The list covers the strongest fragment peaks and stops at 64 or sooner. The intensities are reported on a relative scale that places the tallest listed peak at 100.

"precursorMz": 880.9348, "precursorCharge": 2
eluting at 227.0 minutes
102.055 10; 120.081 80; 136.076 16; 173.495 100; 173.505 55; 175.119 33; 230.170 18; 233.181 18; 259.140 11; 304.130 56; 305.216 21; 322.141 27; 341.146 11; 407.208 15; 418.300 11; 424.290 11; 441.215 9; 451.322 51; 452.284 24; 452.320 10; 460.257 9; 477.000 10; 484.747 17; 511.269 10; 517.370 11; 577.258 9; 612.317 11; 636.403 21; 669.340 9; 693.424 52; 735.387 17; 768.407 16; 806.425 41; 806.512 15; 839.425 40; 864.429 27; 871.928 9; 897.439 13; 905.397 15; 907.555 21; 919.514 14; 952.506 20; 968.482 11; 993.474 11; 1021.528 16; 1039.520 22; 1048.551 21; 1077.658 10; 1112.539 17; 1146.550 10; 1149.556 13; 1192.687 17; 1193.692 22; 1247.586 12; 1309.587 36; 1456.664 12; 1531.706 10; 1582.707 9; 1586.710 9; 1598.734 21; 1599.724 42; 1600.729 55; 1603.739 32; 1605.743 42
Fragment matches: 102.055 = imm. E; 120.081 = imm. F; 175.119 = y1; 259.140 = y2-NH3; 305.216 = tag ion; 407.208 = y3; 424.290 = a1; 452.284 = b1; 612.317 = b2; 669.340 = b3; 768.407 = b4; 864.429 = y8; 871.928 = parent-H2O++; 897.439 = b5; 968.482 = b6; 993.474 = y9; 1021.528 = b7-H2O; 1039.520 = b7; 1149.556 = y11; 1309.587 = y12
Hits:
  (+304.21)-FC(+57.02)GVEAAVSEMTR [confident]
Precursor neutral mass: 1759.855 Da
Stretches of unproven order: V8-E10, M11-T12
Likely co-fragmented peptide: (+304.21)-ETEAALEFAQTQLAEQGEESR (3+, m/z 881.10): 577.258 = y5; 735.387 = b4; 806.425 = b5; 905.397 = y8; 1048.551 = b7; 1247.586 = y11

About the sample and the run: Source organism: Mus musculus. Digestion: trypsin. Acquisition: HCD on Orbitrap Fusion.